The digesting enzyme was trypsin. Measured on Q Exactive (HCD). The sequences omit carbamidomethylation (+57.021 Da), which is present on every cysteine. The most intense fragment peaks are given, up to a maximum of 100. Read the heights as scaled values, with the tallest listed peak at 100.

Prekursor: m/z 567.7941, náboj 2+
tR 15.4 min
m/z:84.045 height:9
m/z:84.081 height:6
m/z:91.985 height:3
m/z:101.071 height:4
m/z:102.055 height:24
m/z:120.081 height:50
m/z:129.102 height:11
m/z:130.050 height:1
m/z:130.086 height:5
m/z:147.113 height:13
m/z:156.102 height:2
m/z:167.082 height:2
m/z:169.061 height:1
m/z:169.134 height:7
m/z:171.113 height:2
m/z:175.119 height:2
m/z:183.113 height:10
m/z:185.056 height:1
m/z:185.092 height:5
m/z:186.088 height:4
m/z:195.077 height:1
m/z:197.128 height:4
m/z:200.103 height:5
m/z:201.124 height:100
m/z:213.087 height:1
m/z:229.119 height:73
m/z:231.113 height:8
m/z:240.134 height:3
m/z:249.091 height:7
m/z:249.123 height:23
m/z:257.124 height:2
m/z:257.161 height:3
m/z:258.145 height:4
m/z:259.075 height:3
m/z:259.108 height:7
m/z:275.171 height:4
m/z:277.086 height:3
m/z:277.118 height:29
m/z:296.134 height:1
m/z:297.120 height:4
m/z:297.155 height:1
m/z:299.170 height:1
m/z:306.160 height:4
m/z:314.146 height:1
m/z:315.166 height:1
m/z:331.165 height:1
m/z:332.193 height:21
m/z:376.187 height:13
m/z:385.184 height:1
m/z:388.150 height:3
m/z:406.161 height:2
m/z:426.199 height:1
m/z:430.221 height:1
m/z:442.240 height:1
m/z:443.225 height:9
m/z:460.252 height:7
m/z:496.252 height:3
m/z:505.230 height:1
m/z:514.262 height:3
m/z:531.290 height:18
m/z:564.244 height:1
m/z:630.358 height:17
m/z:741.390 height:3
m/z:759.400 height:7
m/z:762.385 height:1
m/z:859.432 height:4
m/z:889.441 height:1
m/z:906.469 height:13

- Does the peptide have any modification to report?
  No, none to report.

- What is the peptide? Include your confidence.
  VEFEVAQGQK
Match confidence: firm

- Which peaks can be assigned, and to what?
  84.045,E-H2O immonium
84.081,K-NH3 immonium
101.071,Q immonium
102.055,E immonium
120.081,F immonium
129.102,y(1)-H2O
130.086,y(1)-NH3
147.113,y(1)
171.113,int(VA)
186.088,int(QG)
200.103,int(AQ)
201.124,a(2)
229.119,b(2)
249.123,int(EF-CO)
257.124,int(AQG)
257.161,y(2)-H2O
258.145,y(2)-NH3
259.108,int(EF-H2O)
275.171,y(2)
277.118,int(EF)
299.170,int(VAQ)
314.146,int(QGQ)
315.166,y(3)-NH3
332.193,y(3)
376.187,b(3)
385.184,int(AQGQ)
388.150,int(EFE-H2O)
406.161,int(EFE)
442.240,y(4)-H2O
443.225,y(4)-NH3
460.252,y(4)
505.230,b(4)
514.262,y(5)-NH3
531.290,y(5)
630.358,y(6)
741.390,y(7)-H2O
759.400,y(7)
889.441,y(8)-NH3
906.469,y(8)

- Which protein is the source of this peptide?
  Cold-shock protein (DYL72_21195, A0A191W917), residues 50 to 59.

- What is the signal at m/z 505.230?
  The annotation at m/z 505.230 is b(4), which stands for the first 4 residues (VEFE), charge 1+.

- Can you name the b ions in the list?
  b2, b3 and b4.